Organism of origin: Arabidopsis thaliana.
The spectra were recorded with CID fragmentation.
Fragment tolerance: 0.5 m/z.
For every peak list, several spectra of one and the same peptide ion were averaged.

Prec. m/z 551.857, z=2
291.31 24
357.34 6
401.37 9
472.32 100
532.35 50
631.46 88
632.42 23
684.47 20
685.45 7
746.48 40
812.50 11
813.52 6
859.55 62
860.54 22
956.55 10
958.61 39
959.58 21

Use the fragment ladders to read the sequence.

Converting the precursor at m/z 551.857 (2+) to neutral mass gives 1101.699 Da.

y-ion series, C-terminus onward, starting at 19.018 (water plus a proton):
y1 291.31: +272.29 = K(+144.10)
y3 532.35: +241.04 = a mass that would fit L/I + Q
y4 631.46: +99.11 = V
y5 746.48: +115.02 = D
y6 859.55: +113.07 = L/I
Gap from the last y ion to MH+: 243.16 = V with the terminal +144.10

b series, reading in from the N-terminus, initial value a proton (1.007):
b2 357.34: +356.33 = a mass that would fit D + P, or L/I + V, after taking off the terminal +144.10
b3 472.32: +114.98 = D
b5 684.47: +212.15 = a mass that would fit D + P, or L/I + V
b6 812.50: +128.03 = Q
Last b ion to MH+ minus water: 272.20 = K(+144.10)

Joining the ladders at b 684.47 and y 532.35: 113.11 = L/I

The spectrum is assigned to [iTRAQ4plex]-VLDVLQK[iTRAQ4plex], calculated mass 1101.700 Da. The mass differences alone cannot distinguish L from I.

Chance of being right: 99%
Peak labels: y1 (291.31) | b2 (357.34) | y2-H2O (401.37) | b3 (472.32) | y3 (532.35) | y4 (631.46) | y4 13C (632.42) | b5 (684.47) | b5 13C (685.45) | y5 (746.48) | b6 (812.50) | b6 13C (813.52) | y6 (859.55) | y6 13C (860.54)